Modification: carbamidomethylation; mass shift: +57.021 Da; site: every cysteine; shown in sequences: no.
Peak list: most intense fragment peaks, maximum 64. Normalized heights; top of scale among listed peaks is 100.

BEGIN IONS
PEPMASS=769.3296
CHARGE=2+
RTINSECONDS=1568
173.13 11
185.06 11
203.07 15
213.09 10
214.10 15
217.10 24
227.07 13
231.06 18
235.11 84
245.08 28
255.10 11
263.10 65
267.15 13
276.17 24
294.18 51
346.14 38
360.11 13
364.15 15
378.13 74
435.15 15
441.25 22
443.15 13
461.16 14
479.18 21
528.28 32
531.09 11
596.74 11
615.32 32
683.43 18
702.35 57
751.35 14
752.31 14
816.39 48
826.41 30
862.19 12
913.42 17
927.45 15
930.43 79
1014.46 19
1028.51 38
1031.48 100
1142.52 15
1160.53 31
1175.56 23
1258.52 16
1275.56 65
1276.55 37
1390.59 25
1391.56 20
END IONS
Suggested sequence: FDDETNNSSSFFK (prob. 99%)
Chemical formula: C67H92N16O26 | Intensity explained: 66% | Residues whose order the peaks leave open: none
Peak annotations:
ion	m/z
y2	294.18
y3	441.25
y4	528.28
y5	615.32
y6	702.35
y7	816.39
y8	930.43
y9	1031.48
y10	1160.53
y11	1275.56
y12	1390.59
b2	263.10
b3	378.13
b12	1391.56
y8-NH3	913.42
y9-NH3	1014.46
y10-H2O	1142.52
y11-NH3	1258.52
a2	235.11
DD-CO internal	203.07
DE-H2O internal	227.07
DD internal	231.06
DE internal	245.08
Probable co-eluting peptide: DTFFTTGADEHGLK/2 at m/z 769.86, with b3 364.15, y8 826.41, y9 927.45, y10 1028.51

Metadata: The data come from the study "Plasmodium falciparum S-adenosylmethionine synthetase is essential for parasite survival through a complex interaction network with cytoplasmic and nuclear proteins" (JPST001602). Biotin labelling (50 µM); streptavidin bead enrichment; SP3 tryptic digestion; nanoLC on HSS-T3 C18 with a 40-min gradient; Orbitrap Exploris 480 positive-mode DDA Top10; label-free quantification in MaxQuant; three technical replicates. Recorded for this sample: organism: Plasmodium falciparum; strain: NF54; extract: streptavidin pull-down of biotinylated proteins; method: nanoLC-MS/MS Orbitrap Exploris 480 DDA positive mode. Protease for the digest: trypsin. Fragmentation = HCD.